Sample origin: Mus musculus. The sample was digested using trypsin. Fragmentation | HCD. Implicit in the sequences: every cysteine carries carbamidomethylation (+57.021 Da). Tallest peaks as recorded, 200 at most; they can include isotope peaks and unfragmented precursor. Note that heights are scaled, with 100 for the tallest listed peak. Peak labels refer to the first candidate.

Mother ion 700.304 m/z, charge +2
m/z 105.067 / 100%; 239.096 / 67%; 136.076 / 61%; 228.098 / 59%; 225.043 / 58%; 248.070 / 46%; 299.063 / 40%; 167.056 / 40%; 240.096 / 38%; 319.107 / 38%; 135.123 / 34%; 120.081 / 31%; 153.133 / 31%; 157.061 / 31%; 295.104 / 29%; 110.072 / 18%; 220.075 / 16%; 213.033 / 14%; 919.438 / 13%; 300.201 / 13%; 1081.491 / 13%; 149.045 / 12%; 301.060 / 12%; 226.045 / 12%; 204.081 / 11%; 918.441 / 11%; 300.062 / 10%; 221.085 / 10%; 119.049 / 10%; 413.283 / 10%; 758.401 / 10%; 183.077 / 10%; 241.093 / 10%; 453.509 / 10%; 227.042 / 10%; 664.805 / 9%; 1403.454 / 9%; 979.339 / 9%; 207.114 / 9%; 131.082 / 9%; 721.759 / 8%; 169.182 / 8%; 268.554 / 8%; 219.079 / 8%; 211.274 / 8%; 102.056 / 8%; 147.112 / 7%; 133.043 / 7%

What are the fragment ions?
153.133 y1 +K(+6.02)
300.201 y2 +F
413.283 y3 +L
758.401 y6 +TDE
918.441 y7 +C
1081.491 y8 +Y
248.070 b2 +SC
319.107 b3 +A
135.123 y1-H2O
220.075 a2
102.056 E immonium
120.081 F immonium
133.043 C(cam) immonium
136.076 Y immonium

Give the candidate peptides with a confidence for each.
- SCAYCTDELFK(+6.02) | 99%

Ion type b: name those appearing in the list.
b2 and b3.

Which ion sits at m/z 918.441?
Ion: y7. m/z: 918.441. Corresponds to the last 7 residues (CTDELFK), charge 1+.